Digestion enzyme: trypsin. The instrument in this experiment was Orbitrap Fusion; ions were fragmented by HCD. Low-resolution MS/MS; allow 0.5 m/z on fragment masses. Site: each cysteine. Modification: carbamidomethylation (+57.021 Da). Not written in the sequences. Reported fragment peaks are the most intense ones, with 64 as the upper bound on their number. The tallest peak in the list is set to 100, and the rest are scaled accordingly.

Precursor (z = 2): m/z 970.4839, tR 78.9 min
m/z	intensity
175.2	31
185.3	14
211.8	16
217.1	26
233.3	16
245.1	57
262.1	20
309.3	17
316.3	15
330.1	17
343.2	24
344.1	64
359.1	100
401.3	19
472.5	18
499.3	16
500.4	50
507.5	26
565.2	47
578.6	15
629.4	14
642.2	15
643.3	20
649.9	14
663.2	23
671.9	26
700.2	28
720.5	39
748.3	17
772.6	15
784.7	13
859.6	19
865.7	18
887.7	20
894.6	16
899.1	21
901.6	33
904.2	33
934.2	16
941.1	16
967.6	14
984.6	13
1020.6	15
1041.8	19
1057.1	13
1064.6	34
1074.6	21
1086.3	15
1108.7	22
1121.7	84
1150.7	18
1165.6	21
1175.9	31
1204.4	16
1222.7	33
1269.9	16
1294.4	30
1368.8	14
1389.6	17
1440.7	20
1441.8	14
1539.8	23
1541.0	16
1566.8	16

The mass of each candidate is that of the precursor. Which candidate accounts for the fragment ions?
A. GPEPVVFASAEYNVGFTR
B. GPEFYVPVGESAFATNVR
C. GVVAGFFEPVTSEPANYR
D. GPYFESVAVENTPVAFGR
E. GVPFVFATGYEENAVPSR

(E)

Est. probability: 99%
Annotation: y1 175.2; y2 262.1; y3 359.1; b4 401.3; b5 500.4; b6-H2O 629.4; y7 772.6; y8 901.6; y9 1064.6; y10 1121.7; b11-H2O 1150.7; y11 1222.7; y13 1440.7; y13+i 1441.8; y14 1539.8